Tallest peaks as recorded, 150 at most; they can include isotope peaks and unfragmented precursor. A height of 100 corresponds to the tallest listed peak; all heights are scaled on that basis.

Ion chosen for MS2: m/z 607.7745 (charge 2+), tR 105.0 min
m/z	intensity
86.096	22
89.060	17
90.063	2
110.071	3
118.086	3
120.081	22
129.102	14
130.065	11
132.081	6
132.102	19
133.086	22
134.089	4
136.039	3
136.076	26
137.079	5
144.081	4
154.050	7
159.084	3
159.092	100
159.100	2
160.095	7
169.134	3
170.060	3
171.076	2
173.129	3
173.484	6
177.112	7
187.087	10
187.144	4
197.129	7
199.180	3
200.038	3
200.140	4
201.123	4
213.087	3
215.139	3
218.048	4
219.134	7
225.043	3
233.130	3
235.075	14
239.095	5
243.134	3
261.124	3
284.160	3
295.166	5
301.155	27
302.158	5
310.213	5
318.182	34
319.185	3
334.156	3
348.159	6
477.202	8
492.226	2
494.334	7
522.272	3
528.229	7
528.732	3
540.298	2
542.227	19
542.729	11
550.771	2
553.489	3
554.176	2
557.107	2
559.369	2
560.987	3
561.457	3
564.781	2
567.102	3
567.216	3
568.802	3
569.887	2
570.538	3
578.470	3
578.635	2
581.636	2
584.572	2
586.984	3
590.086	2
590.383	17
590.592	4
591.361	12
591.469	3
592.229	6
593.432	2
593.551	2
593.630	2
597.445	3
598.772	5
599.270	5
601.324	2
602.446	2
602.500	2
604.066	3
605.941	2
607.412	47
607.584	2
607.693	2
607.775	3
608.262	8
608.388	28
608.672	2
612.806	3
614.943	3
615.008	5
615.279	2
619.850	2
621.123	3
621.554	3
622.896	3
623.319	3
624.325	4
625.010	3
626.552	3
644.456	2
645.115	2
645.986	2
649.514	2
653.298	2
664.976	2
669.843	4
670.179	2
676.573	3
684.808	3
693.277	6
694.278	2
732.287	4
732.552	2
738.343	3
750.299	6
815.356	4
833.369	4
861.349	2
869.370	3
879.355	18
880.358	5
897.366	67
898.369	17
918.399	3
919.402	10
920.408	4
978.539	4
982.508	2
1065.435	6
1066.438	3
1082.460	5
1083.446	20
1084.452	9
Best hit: SM[Oxidation]LEDTGFWL
Conf.: 99%
Formula: C55H79N11O18S
Theoretical neutral mass: 1213.5325 Da
Bonds covered: 8 of 9
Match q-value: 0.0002
Protein match: Condensin-2 complex subunit G2 (NCAPG2, Q86XI2)
Protein's organism: Homo sapiens
Observed mass: 1213.534 Da
Order not shown by the fragments: S1-M2
Peak labels:
Imm-L/I 86.096
Imm-F 120.081
y1 132.102
Imm-W 159.092
Imm-W isotope 160.095
b2-CH4SO 171.076
int LE-CO 215.139
b2 235.075
int LE 243.134
b3-CH4SO 284.160
y2 318.182
y2 isotope 319.185
int FW 334.156
b3 348.159
b4 477.202
int TGFW 492.226
y4 522.272
b5-CH4SO 528.229
b5 592.229
prec-H2O^2+ 598.772
prec-H2O^2+ isotope 599.270
prec^2+ 607.775
y5 623.319
b6 693.277
b6 isotope 694.278
b7-H2O 732.287
y6 738.343
b7 750.299
b8-CH4SO 833.369
a8 869.370
b8-H2O 879.355
b8-H2O isotope 880.358
b8 897.366
b8 isotope 898.369
b9-H2O 1065.435
b9-H2O isotope 1066.438
b9 1083.446
b9 isotope 1084.452

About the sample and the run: The sample originates from Homo sapiens. Data were acquired on peptides that had not been treated with a protease. How were the spectra acquired? On Orbitrap Fusion, using HCD.